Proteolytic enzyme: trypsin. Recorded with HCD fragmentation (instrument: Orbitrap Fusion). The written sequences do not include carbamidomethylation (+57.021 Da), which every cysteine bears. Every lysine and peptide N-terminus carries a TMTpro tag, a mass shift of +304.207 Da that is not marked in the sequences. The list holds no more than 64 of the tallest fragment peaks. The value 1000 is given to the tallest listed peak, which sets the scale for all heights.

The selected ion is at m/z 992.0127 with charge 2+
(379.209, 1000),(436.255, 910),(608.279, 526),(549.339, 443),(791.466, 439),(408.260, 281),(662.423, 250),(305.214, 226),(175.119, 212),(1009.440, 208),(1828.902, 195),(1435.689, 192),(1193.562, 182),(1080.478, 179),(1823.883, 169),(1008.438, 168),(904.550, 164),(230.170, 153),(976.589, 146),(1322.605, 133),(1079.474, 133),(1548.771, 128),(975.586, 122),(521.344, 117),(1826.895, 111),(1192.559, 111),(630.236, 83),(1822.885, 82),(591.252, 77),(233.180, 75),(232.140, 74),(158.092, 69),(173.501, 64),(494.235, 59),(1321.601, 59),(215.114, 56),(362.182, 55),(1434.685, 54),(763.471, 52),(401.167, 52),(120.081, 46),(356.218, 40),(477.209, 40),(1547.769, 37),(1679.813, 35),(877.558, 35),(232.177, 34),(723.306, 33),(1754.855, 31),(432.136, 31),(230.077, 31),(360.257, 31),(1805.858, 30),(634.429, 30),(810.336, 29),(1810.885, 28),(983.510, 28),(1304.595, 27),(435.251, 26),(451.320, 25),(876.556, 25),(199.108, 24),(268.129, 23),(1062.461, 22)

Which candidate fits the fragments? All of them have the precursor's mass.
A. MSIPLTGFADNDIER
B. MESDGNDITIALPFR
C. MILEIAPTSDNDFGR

The answer is C, MILEIAPTSDNDFGR.

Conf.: 0.99
Marked peaks:
120.081 immonium F
158.092 y1-NH3
175.119 y1
199.108 internal PT
215.114 y2-NH3
230.077 internal DN
232.140 y2
305.214 whole tag
356.218 internal ILE
362.182 y3-NH3
379.209 y3
401.167 internal PTSD
408.260 a1
432.136 internal SDND
436.255 b1
477.209 y4-NH3
494.235 y4
521.344 a2
549.339 b2
591.252 y5-NH3
608.279 y5
630.236 internal PTSDND
634.429 a3
662.423 b3
723.306 y6
763.471 a4
791.466 b4
810.336 y7
876.556 a5
904.550 b5
975.586 b6
976.589 b6 M+1
1008.438 y9
1009.440 y9 M+1
1079.474 y10
1080.478 y10 M+1
1192.559 y11
1321.601 y12
1434.685 y13
1547.769 y14